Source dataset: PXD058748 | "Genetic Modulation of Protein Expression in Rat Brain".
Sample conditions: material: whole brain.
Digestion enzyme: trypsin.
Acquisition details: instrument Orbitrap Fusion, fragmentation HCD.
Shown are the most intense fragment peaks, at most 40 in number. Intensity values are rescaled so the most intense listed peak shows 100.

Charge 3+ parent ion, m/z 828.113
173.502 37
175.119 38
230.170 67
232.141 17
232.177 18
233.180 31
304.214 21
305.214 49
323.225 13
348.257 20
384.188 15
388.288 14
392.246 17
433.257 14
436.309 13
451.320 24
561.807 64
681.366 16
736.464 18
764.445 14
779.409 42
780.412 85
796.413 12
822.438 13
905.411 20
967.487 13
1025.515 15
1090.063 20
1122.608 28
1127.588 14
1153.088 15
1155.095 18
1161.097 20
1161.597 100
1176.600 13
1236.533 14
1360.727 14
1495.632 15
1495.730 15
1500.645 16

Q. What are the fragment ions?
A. y_6++ 561.807, intact tag 305.214, y_6 1122.608, y_1 451.320, y_2++ 304.214, y_3 736.464, b_1 392.246, b_6 1360.727, y_4++ 433.257, precursor-NH3+++ 822.438

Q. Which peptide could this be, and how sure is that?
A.
1. [TMTpro]-SK[TMTpro]EEYDQEEERK[TMTpro] | confident

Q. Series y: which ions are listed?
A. y1, y2, y3, y4 and y6.

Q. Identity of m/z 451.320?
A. The signal at m/z 451.320 corresponds to y_1, namely the last residue (K), charge 1+.

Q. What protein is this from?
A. Cilia- and flagella-associated protein 36 (Cfap36, Q4V8E4), residues 164 to 175.

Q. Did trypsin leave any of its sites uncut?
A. Missed sites: 2, after K2 and R11.